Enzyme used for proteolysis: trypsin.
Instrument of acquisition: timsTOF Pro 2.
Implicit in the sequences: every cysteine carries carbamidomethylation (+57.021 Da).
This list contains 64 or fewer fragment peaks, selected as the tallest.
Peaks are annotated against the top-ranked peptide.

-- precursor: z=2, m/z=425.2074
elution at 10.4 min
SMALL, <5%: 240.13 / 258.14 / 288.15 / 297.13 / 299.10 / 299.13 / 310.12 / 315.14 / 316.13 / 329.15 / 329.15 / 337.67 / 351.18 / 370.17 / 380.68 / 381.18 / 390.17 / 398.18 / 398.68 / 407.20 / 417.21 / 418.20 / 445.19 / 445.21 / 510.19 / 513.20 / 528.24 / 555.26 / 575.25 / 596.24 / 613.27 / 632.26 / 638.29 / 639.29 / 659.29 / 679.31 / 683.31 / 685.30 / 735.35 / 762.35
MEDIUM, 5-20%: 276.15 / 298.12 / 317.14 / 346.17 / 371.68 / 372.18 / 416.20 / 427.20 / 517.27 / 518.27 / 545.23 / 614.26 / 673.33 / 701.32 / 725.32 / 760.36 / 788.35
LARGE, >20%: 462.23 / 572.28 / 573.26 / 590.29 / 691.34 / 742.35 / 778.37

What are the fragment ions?
276.15 y2+ +EK, 462.23 y3+ +W, 590.29 y4+ +Q, 691.34 y5+ +T, 346.17 y5++, 778.37 y6+ +S, 258.14 y2-H2O+, 572.28 y4-H2O+, 573.26 y4-NH3+, 673.33 y5-H2O+, 760.36 y6-H2O+, 380.68 y6-H2O++, 381.18 y6-NH3++, 370.17 b4-H2O+, 685.30 b6-H2O+, 298.12 int(WE-H2O), 315.14 int(QW), 316.13 int(WE), 545.23 int(TQWE)

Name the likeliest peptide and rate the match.
ASTQWEK (secure)

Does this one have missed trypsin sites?
No site was missed.

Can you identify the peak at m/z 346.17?
mz=346.17; ion=y5++; description=the last 5 residues (TQWEK), charge 2+